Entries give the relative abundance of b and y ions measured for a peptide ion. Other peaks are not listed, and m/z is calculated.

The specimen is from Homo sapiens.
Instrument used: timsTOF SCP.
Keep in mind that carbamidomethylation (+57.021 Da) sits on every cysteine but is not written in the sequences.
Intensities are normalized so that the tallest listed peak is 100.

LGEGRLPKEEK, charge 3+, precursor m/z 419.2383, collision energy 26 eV
276.155 <38> <y2>
405.198 <22> <y3>
450.269 <46> <y7++>
478.780 <45> <y8++>
490.780 <32> <b9++>
513.278 <34> <b5>
533.293 <24> <y4>
543.301 <36> <y9++>
571.812 <100> <y10++>
626.362 <47> <b6>
630.346 <20> <y5>
743.430 <37> <y6>
851.510 <23> <b8>

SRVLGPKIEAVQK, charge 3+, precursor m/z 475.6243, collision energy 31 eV
257.161 <14> <b5++>
343.209 <23> <b3>
344.205 <12> <y6++>
369.735 <21> <b7++>
374.240 <19> <y3>
426.277 <25> <b8++>
445.277 <16> <y4>
456.293 <17> <b4>
456.779 <8> <y8++>
490.798 <19> <b9++>
513.314 <100> <b5>
526.317 <26> <b10++>
574.320 <14> <y5>
575.851 <18> <b11++>
610.367 <19> <b6>
639.880 <24> <b12++>
687.404 <13> <y6>
738.462 <43> <b7>
815.499 <11> <y7>
851.546 <9> <b8>
1051.626 <7> <b10>

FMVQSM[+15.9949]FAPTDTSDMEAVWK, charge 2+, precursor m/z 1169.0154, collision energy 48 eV
279.116 <81> <b2>
333.192 <33> <y2>
378.185 <53> <b3>
432.261 <100> <y3>
503.298 <33> <y4>
506.243 <50> <b4>
593.275 <41> <b5>
632.340 <43> <y5>
740.311 <46> <b6>
763.381 <65> <y6>
887.379 <6> <b7>
958.416 <57> <b8>
1066.487 <24> <y9>
1379.615 <41> <y12>

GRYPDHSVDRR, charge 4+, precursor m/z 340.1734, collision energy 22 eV
316.677 <30> <y5++>
331.220 <27> <y2>
377.193 <18> <b3>
385.207 <41> <y6++>
407.186 <51> <b7++>
442.720 <100> <y7++>
446.247 <24> <y3>
491.247 <30> <y8++>
545.315 <25> <y4>
589.273 <35> <b5>
632.347 <21> <y5>

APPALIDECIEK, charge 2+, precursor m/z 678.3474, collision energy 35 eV
266.150 <100> <b3>
276.155 <37> <y2>
337.187 <98> <b4>
389.239 <54> <y3>
678.313 <44> <y5>
678.382 <9> <b7>
967.455 <50> <b9>
1080.539 <77> <b10>
1209.582 <68> <b11>

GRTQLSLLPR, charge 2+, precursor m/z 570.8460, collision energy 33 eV
272.172 <98> <y2>
385.256 <50> <y3>
498.340 <83> <y4>
556.320 <46> <b5>
585.372 <80> <y5>
643.352 <19> <b6>
698.456 <95> <y6>
756.436 <72> <b7>
826.515 <30> <y7>
869.520 <100> <b8>
927.562 <41> <y8>
966.573 <62> <b9>

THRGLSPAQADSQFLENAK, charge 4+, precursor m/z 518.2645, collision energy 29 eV
287.663 <39> <y5++>
326.680 <31> <b6++>
332.193 <29> <y3>
375.206 <61> <b7++>
395.215 <32> <b3>
410.725 <42> <b8++>
461.235 <100> <y4>
474.754 <46> <b9++>
510.273 <38> <b10++>
565.320 <30> <b5>
567.786 <41> <b11++>
574.320 <40> <y5>
611.302 <63> <b12++>
652.353 <29> <b6>
721.388 <55> <y6>
748.866 <30> <b14++>
749.405 <21> <b7>
820.442 <45> <b8>
849.446 <21> <y7>
936.479 <23> <y8>
948.501 <24> <b9>

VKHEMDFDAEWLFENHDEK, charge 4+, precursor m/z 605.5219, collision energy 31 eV
276.155 <66> <y2>
365.230 <41> <b3>
370.673 <80> <b6++>
391.182 <46> <y3>
444.208 <49> <b7++>
494.272 <70> <b4>
501.721 <49> <b8++>
528.241 <45> <y4>
601.761 <67> <b10++>
642.284 <33> <y5>
673.804 <54> <y10++>
709.323 <100> <y11++>
740.340 <46> <b6>
771.327 <31> <y6>
840.370 <71> <y13++>
887.408 <27> <b7>
918.395 <21> <y7>
1217.559 <38> <y9>